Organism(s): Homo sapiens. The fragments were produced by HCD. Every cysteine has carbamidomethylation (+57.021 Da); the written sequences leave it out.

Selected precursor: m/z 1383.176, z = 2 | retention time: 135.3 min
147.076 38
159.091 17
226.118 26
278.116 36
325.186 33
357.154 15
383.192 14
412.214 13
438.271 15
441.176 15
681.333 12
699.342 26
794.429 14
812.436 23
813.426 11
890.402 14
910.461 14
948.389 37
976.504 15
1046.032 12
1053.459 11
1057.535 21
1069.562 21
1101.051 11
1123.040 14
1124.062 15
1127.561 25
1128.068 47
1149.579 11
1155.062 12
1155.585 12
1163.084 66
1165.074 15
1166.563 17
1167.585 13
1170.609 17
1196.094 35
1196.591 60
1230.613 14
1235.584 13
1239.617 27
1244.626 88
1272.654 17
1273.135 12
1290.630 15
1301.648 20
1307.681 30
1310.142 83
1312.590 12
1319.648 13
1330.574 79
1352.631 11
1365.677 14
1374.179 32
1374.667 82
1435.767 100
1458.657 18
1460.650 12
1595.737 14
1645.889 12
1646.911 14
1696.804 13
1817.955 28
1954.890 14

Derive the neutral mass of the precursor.
Computed: 2764.337 Da. Method: (m/z − 1.00728) × 2.

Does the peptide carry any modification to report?
None.

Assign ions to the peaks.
[(147.076, "y1"), (159.091, "imm. W"), (226.118, "int(PQ)"), (278.116, "y2"), (325.186, "int(PQV)"), (357.154, "b3-H2O"), (383.192, "int(PLGD)"), (438.271, "int(PQVI)"), (441.176, "y3"), (681.333, "b6-H2O"), (699.342, "b6"), (794.429, "b7-H2O"), (812.436, "b7"), (948.389, "y7"), (1046.032, "b18++"), (1069.562, "b9"), (1127.561, "b19++"), (1128.068, "b19++ M+1"), (1163.084, "b20++"), (1170.609, "b10"), (1196.094, "y20++"), (1196.591, "y20++ M+1"), (1230.613, "y21-H2O++"), (1239.617, "y21++"), (1244.626, "b21++"), (1290.630, "b11-NH3"), (1301.648, "b22-NH3++"), (1307.681, "b11"), (1310.142, "b22++"), (1312.590, "y11-H2O"), (1330.574, "y11"), (1374.179, "prec-H2O++"), (1374.667, "prec-NH3++"), (1435.767, "b12"), (1458.657, "y12"), (1595.737, "y13"), (1645.889, "b14"), (1696.804, "y14"), (1817.955, "b16")]

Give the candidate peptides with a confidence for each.
WTSPQVIKETHKPLGDWSYAYMQ (confident, 99%)

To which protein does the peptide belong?
Delta-1-pyrroline-5-carboxylate dehydrogenase, mitochondrial (ALDH4A1, P30038), residues 541 to 563.